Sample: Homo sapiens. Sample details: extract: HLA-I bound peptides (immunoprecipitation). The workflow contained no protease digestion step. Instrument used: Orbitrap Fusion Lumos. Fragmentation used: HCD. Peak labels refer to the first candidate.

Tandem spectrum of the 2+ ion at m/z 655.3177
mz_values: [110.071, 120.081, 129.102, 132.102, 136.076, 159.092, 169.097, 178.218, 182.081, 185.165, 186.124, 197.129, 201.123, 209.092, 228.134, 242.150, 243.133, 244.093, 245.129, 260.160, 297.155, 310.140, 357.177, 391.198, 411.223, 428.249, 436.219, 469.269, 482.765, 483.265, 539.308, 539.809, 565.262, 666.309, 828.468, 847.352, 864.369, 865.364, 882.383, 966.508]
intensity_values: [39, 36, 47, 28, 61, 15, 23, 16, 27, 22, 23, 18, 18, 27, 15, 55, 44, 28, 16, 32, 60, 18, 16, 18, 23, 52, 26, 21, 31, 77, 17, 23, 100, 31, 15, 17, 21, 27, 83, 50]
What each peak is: y1 = 132.102, y2 = 260.160, y4 = 428.249, b2 = 209.092, b4 = 436.219, b5 = 565.262, b6 = 666.309, b8 = 882.383, y2-H2O = 242.150, y2-NH3 = 243.133, y4-NH3 = 411.223, b8-H2O = 864.369, b8-NH3 = 865.364, PAQ internal = 297.155, INE internal = 357.177
Rank 1: (pyro)-QPINETDTPAQL (99%)
Modifications: cyclisation to pyroglutamate on the N-terminus | Explained intensity: 47% | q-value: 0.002 | Observed mass: 1308.621 Da | Residues whose order the peaks leave open: Q1-P2, I3-N4, D7-T8, P9-A10